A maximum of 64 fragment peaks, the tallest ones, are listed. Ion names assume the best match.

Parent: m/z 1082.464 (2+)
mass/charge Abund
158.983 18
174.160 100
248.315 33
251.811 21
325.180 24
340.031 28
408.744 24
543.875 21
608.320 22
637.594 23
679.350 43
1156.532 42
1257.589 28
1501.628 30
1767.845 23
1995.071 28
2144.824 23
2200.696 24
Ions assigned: 608.32 [y6]; 679.35 [y7]; 1156.53 [y11]; 1257.59 [y12]; 1501.63 [y14]
Ranked matches:
  FNDGTQDETSENFASGAAFR (0.90)
Mods: none; Theoretical neutral mass: 2162.9141 Da; Source protein: Sigma non-opioid intracellular receptor 1 (CELE_W08F4.3, O02109)

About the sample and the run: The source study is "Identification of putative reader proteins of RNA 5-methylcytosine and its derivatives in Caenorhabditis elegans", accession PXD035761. Material from Caenorhabditis elegans was analysed. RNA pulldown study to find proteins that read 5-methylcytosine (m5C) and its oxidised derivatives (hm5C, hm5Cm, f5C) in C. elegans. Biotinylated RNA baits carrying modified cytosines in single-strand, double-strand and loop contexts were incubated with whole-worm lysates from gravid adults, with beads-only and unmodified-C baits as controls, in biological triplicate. The sample: material: whole worm lysate, RNA bait pulldown; time: gravid adult; medium: NGM plates with E. coli HB101. Protein digestion was performed with trypsin. Data were collected on Q Exactive. Peaks come from MaxQuant's processed lists, in which most multiply charged fragments are given as 1+.